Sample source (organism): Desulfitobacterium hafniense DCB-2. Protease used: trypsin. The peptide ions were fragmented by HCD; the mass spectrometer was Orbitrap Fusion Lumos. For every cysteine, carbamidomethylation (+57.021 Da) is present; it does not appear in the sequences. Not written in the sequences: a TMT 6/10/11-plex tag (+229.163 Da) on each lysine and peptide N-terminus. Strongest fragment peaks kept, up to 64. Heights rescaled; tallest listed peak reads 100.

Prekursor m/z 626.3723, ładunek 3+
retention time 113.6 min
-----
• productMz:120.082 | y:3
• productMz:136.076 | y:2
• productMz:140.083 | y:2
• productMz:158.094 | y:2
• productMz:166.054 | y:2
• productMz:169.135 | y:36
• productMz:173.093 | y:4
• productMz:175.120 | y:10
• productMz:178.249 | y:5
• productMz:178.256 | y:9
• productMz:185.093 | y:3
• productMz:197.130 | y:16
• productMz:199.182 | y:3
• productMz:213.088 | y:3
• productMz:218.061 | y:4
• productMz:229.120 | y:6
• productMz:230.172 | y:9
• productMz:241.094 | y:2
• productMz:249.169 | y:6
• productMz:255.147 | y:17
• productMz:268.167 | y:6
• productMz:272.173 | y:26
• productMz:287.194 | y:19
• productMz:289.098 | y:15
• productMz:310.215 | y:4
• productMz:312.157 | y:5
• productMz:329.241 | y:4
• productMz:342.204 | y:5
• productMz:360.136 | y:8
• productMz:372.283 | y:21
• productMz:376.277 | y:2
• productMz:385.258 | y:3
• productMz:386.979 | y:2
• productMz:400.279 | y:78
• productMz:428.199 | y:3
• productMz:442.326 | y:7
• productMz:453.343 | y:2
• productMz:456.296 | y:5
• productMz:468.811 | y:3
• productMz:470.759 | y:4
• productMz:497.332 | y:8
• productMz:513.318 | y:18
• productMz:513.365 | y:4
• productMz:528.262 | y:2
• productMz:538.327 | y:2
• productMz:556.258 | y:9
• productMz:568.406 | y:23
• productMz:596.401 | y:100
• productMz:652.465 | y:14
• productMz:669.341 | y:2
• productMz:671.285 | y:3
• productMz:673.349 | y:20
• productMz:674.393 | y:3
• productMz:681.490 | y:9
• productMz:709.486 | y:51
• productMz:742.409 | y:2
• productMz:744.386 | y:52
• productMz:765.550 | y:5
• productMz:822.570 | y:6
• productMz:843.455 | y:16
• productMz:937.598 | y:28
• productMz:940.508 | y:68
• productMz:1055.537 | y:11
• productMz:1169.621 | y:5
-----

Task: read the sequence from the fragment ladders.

The precursor m/z of 626.3723 at charge 3+ translates to a neutral mass of 1876.095 Da.

y ions in order from the C-terminus, measured from water plus a proton (19.018):
y1 175.120: +156.102 = R
y2 272.173: +97.053 = P
y3 385.258: +113.085 = L/I
y4 456.296: +71.038 = A
y5 513.318: +57.022 = G
y6 673.349: +160.031 = C(+57.02)
y7 744.386: +71.037 = A
y8 843.455: +99.069 = V
y9 940.508: +97.053 = P
y10 1055.537: +115.029 = D
From the end of the y ladder to the whole peptide (MH+): 821.57 = a gap (residues unknown)

In the b series, reading runs from the N-terminus and begins at a proton (1.007):
b1 287.194: +286.187 = G with the terminal +229.16
b2 400.279: +113.085 = L/I
b3 497.332: +97.053 = P
b4 596.401: +99.069 = V
b5 709.486: +113.085 = L/I
b6 822.570: +113.084 = L/I
b7 937.598: +115.028 = D

For the matched peptide, GIPVILDPVACGAIPR, the calculated mass is 1876.081 Da. Caveat: nothing in these steps tells L from I.

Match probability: 99%
Peak labels:
mz,ion
596.40,b4
400.28,b2
940.51,y9
744.39,y7
709.49,b5
169.14,internal-PV-CO
937.60,b7
272.17,y2
568.41,a4
372.28,a2
673.35,y6
287.19,b1
513.32,y5
255.15,y2-NH3
197.13,internal-PV
843.46,y8
289.10,internal-ACG
1055.54,y10
175.12,y1
556.26,internal-PVACGA
681.49,a5
230.17,intact tag
497.33,b3
360.14,internal-ACGA
268.17,internal-PVA
822.57,b6
229.12,internal-LD
312.16,internal-DPV
342.20,internal-ILD
456.30,y4
218.06,internal-CG
310.22,internal-IPV
470.76,y9(2+)
428.20,internal-PVAC
185.09,internal-DP-CO
385.26,y3
213.09,internal-DP
538.33,internal-PVILD
158.09,y1-NH3